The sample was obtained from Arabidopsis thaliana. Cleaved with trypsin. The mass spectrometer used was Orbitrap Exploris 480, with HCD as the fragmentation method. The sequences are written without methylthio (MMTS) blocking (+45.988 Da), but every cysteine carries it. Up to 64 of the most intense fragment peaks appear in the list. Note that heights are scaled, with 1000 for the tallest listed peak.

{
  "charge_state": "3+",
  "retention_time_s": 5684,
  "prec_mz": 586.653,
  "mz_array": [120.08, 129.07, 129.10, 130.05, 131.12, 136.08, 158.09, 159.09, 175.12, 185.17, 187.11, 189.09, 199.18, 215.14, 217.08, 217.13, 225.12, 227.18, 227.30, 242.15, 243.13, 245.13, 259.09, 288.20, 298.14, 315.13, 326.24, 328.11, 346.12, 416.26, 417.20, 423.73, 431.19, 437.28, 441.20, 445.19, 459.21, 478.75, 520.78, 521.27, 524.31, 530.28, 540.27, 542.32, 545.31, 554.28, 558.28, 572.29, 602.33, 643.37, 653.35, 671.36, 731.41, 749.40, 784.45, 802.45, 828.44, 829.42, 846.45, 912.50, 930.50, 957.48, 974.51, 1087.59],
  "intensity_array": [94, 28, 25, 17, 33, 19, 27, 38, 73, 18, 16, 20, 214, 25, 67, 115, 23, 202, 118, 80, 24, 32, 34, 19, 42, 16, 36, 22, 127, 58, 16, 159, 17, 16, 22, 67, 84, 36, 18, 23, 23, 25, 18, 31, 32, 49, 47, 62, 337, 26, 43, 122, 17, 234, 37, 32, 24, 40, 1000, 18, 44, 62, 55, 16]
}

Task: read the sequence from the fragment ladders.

Precursor at m/z 586.653 and 3+, hence neutral mass 1756.937 Da.

Start at 19.018 (water plus a proton) and follow the y series from the C-terminus:
y1 175.12: +156.10 = R
y2 288.20: +113.08 = L/I
y3 416.26: +128.06 = Q
y4 545.31: +129.05 = E
y5 602.33: +57.02 = G
y6 749.40: +147.07 = F
y7 846.45: +97.05 = P
y8 974.51: +128.06 = Q
y9 1087.59: +113.08 = L/I
Going from the last y ion to the whole peptide (MH+): 670.35 = an unresolved gap

In the b series, reading runs from the N-terminus and begins at a proton (1.007):
b2 227.18: +226.17 = perhaps L/I + L/I
b3 326.24: +99.06 = V
b5 542.32: +216.08 = a gap (could be D + T, or E + S, in either order)
b6 671.36: +129.04 = E
b7 784.45: +113.09 = L/I
b8 912.50: +128.05 = Q

These singly charged ions give only part of the sequence: [gap 226.17]V[gap 216.08]ELQPFGEQLR. L = Leu or Ile.

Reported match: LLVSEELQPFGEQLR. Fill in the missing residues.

226.17: LL, 226.168 by calculation
216.08: SE, 216.075 by calculation
Calculated mass 1756.936 Da; observed 1756.937 Da.

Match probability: 0.99
Annotated peaks: immonium F 120.08; y1-NH3 158.09; y1 175.12; internal VS 187.11; internal SE-CO 189.09; a2 199.18; internal EL-CO 215.14; internal SE 217.08; internal PF-CO 217.13; internal EL-H2O 225.12; b2 227.18; internal LQ 242.15; internal EL 243.13; internal PF 245.13; internal EE 259.09; y2 288.20; internal GEQ 315.13; b3 326.24; internal SEE-H2O 328.11; internal SEE 346.12; y3 416.26; y7^2 423.73; internal VSEE 445.19; internal SEEL 459.21; y8-H2O^2 478.75; b5-H2O 524.31; b5 542.32; y4 545.31; y5 602.33; a6 643.37; b6-H2O 653.35; b6 671.36; y6 749.40; b7 784.45; y7-H2O 828.44; y7-NH3 829.42; y7 846.45; b8 912.50; y8-NH3 957.48; y8 974.51; y9 1087.59